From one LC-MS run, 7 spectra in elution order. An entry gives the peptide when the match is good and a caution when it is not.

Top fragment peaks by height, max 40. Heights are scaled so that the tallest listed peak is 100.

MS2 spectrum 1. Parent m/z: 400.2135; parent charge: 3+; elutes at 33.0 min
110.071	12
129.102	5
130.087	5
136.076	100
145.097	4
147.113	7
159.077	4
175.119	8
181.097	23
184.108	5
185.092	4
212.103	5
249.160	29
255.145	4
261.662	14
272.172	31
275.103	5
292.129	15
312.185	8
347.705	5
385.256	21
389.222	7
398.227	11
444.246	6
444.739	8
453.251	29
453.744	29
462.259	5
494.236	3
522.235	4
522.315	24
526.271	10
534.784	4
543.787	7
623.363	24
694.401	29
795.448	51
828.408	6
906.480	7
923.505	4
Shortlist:
1. ISAVC[+57.0215]HDGVLK [low]
Assigned peaks:
110.071 → imm(H)
147.113 → y1
828.408 → y7
130.087 → y1-NH3
129.102 → y1-H2O
Probably co-isolated: IYQTATHLPR/3 at m/z 400.55, with y1 175.119, y2 272.172, y3 385.256, y4 522.315, y5 623.363, y6 694.401, y7 795.448, y8 923.505

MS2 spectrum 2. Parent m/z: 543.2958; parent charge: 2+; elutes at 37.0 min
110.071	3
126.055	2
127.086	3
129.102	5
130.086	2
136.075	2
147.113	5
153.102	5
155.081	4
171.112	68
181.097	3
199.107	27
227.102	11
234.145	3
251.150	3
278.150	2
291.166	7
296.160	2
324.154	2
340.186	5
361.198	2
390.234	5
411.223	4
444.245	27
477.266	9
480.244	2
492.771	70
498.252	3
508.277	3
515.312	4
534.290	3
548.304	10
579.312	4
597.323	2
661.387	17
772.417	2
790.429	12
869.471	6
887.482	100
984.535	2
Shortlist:
1. TPPELASVGSK [high]
Molecular formula: C47H80N12O17; Cleavages seen: 10 of 10; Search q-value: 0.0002; From protein: BnaC05g15180D protein (BnaC05g15180D, A0A078HPN8)
Assigned peaks:
887.482 → y9
492.771 → y10++
171.112 → a2
199.107 → b2
444.245 → y9++
661.387 → y7
790.429 → y8
227.102 → internal PE
548.304 → y6
477.266 → y5
291.166 → y3
869.471 → y9-H2O
390.234 → y4
147.113 → y1
129.102 → y1-H2O
340.186 → internal PEL
411.223 → internal PELA
181.097 → b2-H2O
234.145 → y2
508.277 → internal PPELA
498.252 → internal PELAS
534.290 → parent-H2O++
984.535 → y10
130.086 → y1-NH3
597.323 → internal PELASV
278.150 → b3-H2O
324.154 → internal PPE
296.160 → b3
772.417 → y8-H2O

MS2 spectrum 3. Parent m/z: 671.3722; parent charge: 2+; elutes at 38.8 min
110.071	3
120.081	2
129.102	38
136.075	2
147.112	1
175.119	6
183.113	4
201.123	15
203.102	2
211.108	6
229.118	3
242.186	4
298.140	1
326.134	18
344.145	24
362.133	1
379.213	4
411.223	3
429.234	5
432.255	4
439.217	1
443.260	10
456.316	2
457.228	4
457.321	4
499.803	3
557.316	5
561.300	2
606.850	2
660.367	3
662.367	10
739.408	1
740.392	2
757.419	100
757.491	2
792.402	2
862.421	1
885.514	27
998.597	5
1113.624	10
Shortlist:
1. EVDIKPVESVAR [high]
Molecular formula: C58H100N16O20; Cleavages seen: 9 of 11; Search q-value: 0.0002
Assigned peaks:
757.419 → y7
885.514 → y8
344.145 → b3
326.134 → b3-H2O
201.123 → a2
443.260 → y8++
662.367 → parent-H2O++
1113.624 → y10
211.108 → b2-H2O
175.119 → y1
557.316 → y10++
429.234 → a4
998.597 → y9
242.186 → internal IK
379.213 → y7++
432.255 → y4
457.228 → b4
229.118 → b2
499.803 → y9++
660.367 → y6
606.850 → y11++
561.300 → y5
740.392 → y7-NH3
739.408 → y7-H2O
439.217 → b4-H2O

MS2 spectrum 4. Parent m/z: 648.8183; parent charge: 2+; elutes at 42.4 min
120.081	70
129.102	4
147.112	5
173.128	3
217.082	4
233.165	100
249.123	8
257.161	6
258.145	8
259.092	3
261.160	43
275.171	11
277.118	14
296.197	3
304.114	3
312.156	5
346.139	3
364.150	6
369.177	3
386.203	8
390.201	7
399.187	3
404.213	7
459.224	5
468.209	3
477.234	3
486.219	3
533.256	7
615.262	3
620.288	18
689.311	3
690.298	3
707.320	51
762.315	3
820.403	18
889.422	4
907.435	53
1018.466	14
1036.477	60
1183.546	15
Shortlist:
1. LFESLSSEEQK [high]
Molecular formula: C56H89N13O22; Cleavages seen: 10 of 10; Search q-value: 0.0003
Assigned peaks:
233.165 → a2
120.081 → imm(F)
1036.477 → y9
907.435 → y8
707.320 → y6
261.160 → b2
820.403 → y7
620.288 → y5
1183.546 → y10
1018.466 → y9-H2O
277.118 → internal FE
275.171 → y2
386.203 → y3-H2O
258.145 → y2-NH3
249.123 → internal FE-CO
404.213 → y3
533.256 → y4
390.201 → b3
364.150 → internal FES
257.161 → y2-H2O
459.224 → b4-H2O
147.112 → y1
889.422 → y8-H2O
129.102 → y1-H2O
217.082 → internal ES
304.114 → internal SSE
346.139 → internal FES-H2O
477.234 → b4
689.311 → y6-H2O
690.298 → y6-NH3
259.092 → internal EE

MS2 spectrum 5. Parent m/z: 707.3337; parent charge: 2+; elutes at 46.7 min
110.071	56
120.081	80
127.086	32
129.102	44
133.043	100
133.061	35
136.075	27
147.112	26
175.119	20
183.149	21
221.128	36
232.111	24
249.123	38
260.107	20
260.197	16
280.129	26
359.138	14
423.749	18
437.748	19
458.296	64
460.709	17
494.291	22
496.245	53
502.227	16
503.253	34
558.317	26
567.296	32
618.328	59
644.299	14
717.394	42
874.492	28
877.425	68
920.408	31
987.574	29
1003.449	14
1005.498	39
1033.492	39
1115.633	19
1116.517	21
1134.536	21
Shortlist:
1. DRKEDEFITFN [high]
Molecular formula: C62H92N16O22; Cleavages seen: 5 of 10; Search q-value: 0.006
Assigned peaks:
120.081 → imm(F)
1033.492 → b8
1005.498 → a8
133.061 → y1
920.408 → b7
280.129 → y2
1134.536 → b9
460.709 → b7++
644.299 → b5

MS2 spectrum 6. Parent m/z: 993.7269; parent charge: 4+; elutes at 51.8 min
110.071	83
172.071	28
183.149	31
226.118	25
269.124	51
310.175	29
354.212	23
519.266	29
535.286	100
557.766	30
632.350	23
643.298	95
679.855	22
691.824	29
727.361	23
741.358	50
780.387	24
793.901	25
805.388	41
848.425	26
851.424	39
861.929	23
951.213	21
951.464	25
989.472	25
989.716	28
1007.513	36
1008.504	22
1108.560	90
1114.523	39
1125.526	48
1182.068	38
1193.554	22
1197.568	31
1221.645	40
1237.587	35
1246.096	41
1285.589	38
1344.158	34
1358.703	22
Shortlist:
1. GNPIHLTDEHGNPVQLTDEFGNPMHITGVASSAPQYK [high]
Molecular formula: C173H263N49O57S; Cleavages seen: 21 of 36; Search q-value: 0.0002
Assigned peaks:
535.286 → y4
643.298 → b12++
1108.560 → y11
110.071 → imm(H)
269.124 → b3
741.358 → b14++
1125.526 → y21++
805.388 → b15++
1246.096 → y23++
1221.645 → y12
851.424 → y8
1114.523 → b10
1182.068 → y22++
1285.589 → b12
1007.513 → y10
1237.587 → y23-NH3++
1344.158 → y25++
1197.568 → y33+++
557.766 → b10++
519.266 → b5
691.824 → b13++
310.175 → y2
172.071 → b2
989.716 → parent-NH3++++ M+1
848.425 → b8
989.472 → parent-NH3++++
793.901 → y15++
226.118 → internal PQ
780.387 → y7
861.929 → b16++
632.350 → b6
1193.554 → b22++
1358.703 → y13
679.855 → y13++

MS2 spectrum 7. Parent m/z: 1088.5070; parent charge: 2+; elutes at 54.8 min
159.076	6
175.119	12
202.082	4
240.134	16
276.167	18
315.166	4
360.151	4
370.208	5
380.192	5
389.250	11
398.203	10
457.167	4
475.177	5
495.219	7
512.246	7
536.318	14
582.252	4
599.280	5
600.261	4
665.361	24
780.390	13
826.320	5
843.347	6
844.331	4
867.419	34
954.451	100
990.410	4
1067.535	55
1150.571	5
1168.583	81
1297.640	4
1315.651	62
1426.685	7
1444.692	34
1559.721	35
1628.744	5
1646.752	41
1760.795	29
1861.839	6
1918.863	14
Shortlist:
1. GTVGTNSDEFTLSSDEFITR [high]
Molecular formula: C92H142N24O37; Cleavages seen: 18 of 19; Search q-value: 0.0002
Assigned peaks:
954.451 → y8
1168.583 → y10
1315.651 → y11
1067.535 → y9
1646.752 → y14
1559.721 → y13
1444.692 → y12
867.419 → y7
1760.795 → y15
665.361 → y5
276.167 → y2
240.134 → b3-H2O
536.318 → y4
1918.863 → y17
780.390 → y6
175.119 → y1
389.250 → y3
398.203 → b5-H2O
1426.685 → y12-H2O
512.246 → b6-H2O
159.076 → b2
1861.839 → y16
843.347 → b9-H2O
1150.571 → y10-H2O
1628.744 → y14-H2O
599.280 → b7-H2O
360.151 → internal GTNS
990.410 → b10-H2O
315.166 → b4
202.082 → internal NS
600.261 → b7-NH3
1297.640 → y11-H2O
844.331 → b9-NH3

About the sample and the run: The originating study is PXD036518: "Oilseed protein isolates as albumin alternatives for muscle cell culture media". Digestion was done with trypsin. Instrument used: Orbitrap Exploris 480. Fragmentation used: HCD.